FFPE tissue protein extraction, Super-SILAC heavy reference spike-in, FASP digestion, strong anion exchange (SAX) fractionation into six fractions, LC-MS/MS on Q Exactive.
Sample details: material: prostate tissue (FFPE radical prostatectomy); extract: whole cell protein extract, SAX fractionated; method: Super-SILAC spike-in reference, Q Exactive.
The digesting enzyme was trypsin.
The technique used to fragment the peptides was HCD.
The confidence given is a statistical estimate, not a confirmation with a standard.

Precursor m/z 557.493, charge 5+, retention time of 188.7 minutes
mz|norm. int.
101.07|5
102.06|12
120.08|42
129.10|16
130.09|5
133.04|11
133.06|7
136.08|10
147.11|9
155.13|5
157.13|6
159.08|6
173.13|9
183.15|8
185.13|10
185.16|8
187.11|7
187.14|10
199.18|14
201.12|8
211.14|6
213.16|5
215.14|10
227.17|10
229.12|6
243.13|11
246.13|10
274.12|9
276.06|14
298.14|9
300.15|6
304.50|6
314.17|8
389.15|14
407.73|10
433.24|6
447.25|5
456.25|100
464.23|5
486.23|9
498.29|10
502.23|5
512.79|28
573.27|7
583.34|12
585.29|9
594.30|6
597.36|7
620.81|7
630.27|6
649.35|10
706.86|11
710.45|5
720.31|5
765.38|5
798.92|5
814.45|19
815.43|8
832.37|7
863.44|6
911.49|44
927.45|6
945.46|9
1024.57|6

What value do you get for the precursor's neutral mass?
Mass (neutral) 2782.429 Da, computed as (m/z − 1.00728) × 5.

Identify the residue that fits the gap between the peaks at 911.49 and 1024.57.
The peaks are 113.08 apart, matching leucine or isoleucine (L/I) with residue mass 113.08.

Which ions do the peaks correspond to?
147.11  y1 +K
911.49  y8
456.25  y8++
304.50  y8+++
1024.57  y9 +L
512.79  y9++
649.35  y11++ +C(cam)I
433.24  y11+++
706.86  y12++ +D
798.92  y14++ +AL
863.44  y15++ +E
486.23  b5
573.27  b6 +S
630.27  b7 +G
832.37  b9 +TT
945.46  b10 +L
594.30  b12++ +LE
129.10  y1-H2O
130.09  y1-NH3
447.25  y8-H2O++
927.45  b10-H2O
464.23  b10-H2O++
585.29  b12-H2O++
620.81  b13-H2O++
157.13  internal AL-CO
159.08  internal AS
183.15  internal LP-CO
185.13  internal AL
187.14  internal TL-CO
199.18  internal LL-CO
201.12  internal LD-CO
211.14  internal LP
215.14  internal TL
227.17  internal LL
229.12  internal LD
243.13  internal LE
246.13  internal C(cam)I-CO
274.12  internal C(cam)I
276.06  internal DC(cam)
300.15  internal ALD
314.17  internal LEA
389.15  internal LDC(cam)
502.23  internal LDC(cam)I
102.06  E immonium
133.04  C(cam) immonium

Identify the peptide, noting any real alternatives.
{"KDGNASGTTLLEALDC(cam)ILPPTRPTDK": 0.99}

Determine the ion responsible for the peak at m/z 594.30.
The peak at m/z 594.30 is assigned to b12++, which represents the first 12 residues (KDGNASGTTLLE), charge 2+.

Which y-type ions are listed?
y1, y8, y9, y11, y12, y14 and y15.

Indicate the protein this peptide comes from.
Elongation factor 1-alpha 1 (EEF1A1, P68104), residues 219 to 244 (not unique: other genes encoding it, 1).

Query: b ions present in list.
b5, b6, b7, b9, b10 and b12.